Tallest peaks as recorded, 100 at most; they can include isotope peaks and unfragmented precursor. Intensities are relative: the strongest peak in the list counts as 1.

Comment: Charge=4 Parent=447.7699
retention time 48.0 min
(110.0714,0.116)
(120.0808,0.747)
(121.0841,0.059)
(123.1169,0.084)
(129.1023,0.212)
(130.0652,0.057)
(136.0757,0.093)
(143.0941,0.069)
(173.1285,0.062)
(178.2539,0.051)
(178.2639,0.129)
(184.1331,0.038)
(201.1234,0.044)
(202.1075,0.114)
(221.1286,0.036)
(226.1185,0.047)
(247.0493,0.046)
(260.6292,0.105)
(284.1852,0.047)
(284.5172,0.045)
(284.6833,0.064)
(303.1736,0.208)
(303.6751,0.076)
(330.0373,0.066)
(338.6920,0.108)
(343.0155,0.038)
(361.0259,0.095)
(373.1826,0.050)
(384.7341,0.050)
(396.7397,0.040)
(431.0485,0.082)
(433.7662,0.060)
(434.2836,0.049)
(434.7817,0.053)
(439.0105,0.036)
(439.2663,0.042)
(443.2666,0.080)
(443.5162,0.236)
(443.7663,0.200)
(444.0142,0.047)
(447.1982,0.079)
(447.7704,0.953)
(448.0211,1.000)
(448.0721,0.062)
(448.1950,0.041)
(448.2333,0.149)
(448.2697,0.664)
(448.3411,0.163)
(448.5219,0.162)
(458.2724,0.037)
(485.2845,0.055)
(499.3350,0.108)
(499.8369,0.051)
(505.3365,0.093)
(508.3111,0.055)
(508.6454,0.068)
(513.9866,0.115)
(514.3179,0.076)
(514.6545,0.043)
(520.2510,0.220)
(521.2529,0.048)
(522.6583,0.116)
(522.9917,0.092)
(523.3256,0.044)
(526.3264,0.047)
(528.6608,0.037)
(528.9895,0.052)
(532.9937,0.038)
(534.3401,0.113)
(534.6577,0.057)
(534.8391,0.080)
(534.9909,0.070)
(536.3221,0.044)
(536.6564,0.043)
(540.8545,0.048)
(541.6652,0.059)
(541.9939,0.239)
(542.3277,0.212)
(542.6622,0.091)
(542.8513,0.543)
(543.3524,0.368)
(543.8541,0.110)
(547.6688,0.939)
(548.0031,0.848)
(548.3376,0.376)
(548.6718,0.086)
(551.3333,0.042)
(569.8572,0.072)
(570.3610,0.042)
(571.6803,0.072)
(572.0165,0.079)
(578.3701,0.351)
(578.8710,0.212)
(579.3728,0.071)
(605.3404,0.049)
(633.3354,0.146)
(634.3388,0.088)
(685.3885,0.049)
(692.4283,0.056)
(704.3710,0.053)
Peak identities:
499.3350 y9++
542.8513 y10++ +S
578.3701 y11++ +A
692.4283 y13++ +DL
513.9866 y14+++ +R
547.6688 y15+++ +T
520.2510 b4
260.6292 b4++
633.3354 b5 +L
704.3710 b6 +A
571.6803 b15+++
434.2836 y8-NH3++
534.3401 y10-NH3++
569.8572 y11-NH3++
221.1286 a2
605.3404 a5
443.2666 precursor-H2O++++
443.5162 precursor-NH3++++
447.7704 precursor++++
173.1285 int. SI-CO
201.1234 int. SI
373.1826 int. TRD
120.0808 immonium F
121.0841 immonium F 13C
434.7817 y8-NH3++ 13C
443.7663 precursor-NH3++++ 13C
444.0142 precursor-NH3++++ 13C2
448.0211 precursor++++ 13C
499.8369 y9++ 13C
514.3179 y14+++ 13C
514.6545 y14+++ 13C2
521.2529 b4 13C
534.8391 y10-NH3++ 13C
543.3524 y10++ 13C
543.8541 y10++ 13C2
548.0031 y15+++ 13C
548.3376 y15+++ 13C2
548.6718 y15+++ 13C3
570.3610 y11-NH3++ 13C
572.0165 b15+++ 13C
578.8710 y11++ 13C
579.3728 y11++ 13C2
634.3388 b5 13C
Proposed sequence: FTRDLASIARLRIAKG
P(correct): 0.99
Modified residues: none
Calculated mass: 1787.0530 Da
Matched intensity: 64%
Bonds covered: 8 of 15
Protein match: Thrombospondin-1 (THBS1, P07996)
Taxon: Homo sapiens
Residues whose order the peaks leave open: I8-K15

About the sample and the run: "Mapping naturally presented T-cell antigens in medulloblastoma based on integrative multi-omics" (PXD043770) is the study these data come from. The origin of the sample is Homo sapiens. Immunopeptidomics atlas of medulloblastoma: HLA class I and class II peptides were immunoprecipitated from tumors of patients and sequenced by LC-MS/MS to find tumor-associated antigens, compared against a benign immunopeptidome database and integrated with transcriptomic and epigenetic data. Each tumor gives HLA class I and, for some, class II eluates, often with repeated injections. Enzyme field: none; sample not digested. Instrument and fragmentation method: Orbitrap Fusion Lumos, HCD.